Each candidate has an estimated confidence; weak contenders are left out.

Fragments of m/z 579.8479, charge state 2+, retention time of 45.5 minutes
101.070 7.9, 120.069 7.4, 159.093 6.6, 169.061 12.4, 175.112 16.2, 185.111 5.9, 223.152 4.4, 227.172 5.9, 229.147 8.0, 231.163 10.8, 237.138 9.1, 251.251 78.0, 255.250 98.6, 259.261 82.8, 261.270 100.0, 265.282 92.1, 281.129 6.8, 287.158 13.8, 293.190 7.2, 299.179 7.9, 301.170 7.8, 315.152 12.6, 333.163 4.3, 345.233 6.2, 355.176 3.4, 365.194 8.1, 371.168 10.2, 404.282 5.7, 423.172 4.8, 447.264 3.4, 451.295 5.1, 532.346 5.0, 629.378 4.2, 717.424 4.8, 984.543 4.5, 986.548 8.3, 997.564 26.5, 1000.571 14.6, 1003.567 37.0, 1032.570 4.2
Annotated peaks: 101.070 -> Imm-Q | 404.282 -> b1 | 532.346 -> b2 | 717.424 -> b4
Proposed peptides: {"(+304.21)-VQGQVAPR": "good"}
PTMs: a TMTpro tag on the N-terminus
Elemental formula: C44[13C]7H88N14[15N]2O14
Precursor mass error: -2.5 ppm
Intensity explained: 3%
Cleavages seen: 3 of 7
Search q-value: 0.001
Observed mass: 1157.681 Da
Residues whose order the peaks leave open: G3-Q4, V5-R8

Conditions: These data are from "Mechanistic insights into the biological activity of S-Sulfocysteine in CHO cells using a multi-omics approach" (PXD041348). Sampled organism(s): Cricetulus griseus. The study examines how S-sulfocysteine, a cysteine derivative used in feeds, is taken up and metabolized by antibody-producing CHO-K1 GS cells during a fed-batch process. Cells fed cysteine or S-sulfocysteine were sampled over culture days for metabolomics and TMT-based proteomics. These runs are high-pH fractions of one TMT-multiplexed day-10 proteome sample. Conditions of this sample: run type: fraction series; strain: CHO-K1 GS; material: cells; extract: tryptic peptides, high pH reversed-phase fraction; fraction: fraction 2. Proteins were subjected to digestion with trypsin. MS instrument: timsTOF Pro.